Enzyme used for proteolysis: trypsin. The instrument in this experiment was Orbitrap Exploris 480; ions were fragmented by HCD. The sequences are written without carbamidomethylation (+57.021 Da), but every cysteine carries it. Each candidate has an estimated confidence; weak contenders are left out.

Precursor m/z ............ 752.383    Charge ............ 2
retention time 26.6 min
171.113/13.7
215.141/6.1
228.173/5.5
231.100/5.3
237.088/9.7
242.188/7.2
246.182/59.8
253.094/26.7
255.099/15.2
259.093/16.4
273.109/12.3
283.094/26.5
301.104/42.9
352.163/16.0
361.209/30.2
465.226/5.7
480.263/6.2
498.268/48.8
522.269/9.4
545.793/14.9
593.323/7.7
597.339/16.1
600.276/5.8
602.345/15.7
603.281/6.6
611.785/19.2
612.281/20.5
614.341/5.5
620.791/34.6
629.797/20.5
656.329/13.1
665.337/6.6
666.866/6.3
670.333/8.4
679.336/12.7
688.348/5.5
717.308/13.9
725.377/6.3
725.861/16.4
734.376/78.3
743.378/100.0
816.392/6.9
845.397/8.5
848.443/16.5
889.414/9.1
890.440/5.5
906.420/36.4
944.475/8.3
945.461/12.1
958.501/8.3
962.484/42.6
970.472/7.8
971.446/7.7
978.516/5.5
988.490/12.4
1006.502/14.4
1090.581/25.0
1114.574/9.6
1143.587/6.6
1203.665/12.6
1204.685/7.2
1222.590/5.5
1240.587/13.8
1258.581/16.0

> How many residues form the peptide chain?
The peptide has 12 residues.

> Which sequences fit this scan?
  (+42.01)-EEIKNNHVHDVK - high, 90%

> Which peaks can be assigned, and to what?
- precursor-H2O^2, 743.378
- y2, 246.182
- y4, 498.268
- b2, 301.104
- y8, 962.484
- b10-H2O^2, 620.791
- y3, 361.209
- internal HD, 253.094
- b2-H2O, 283.094
- y9, 1090.581
- b10^2, 629.797
- y7, 848.443
- y5, 597.339
- b10, 1258.581
- internal VHD, 352.163
- y9^2, 545.793
- b8, 1006.502
- b10-H2O, 1240.587
- b5, 656.329
- b11^2, 679.336
- y10, 1203.665
- b8-H2O, 988.490
- a2, 273.109
- y8-NH3, 945.461
- b7-H2O, 889.414
- b11-H2O^2, 670.333
- y8-H2O, 944.475
- y10-H2O^2, 593.323
- internal IK, 242.188
- y11^2, 666.866
- y4-H2O, 480.263
- internal NNHV, 465.226
- y2-H2O, 228.173

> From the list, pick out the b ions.
b2, b5, b8, b10 and b11.

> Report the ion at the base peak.
What appears at m/z 743.378 is precursor-H2O^2, namely the whole peptide after loss of water.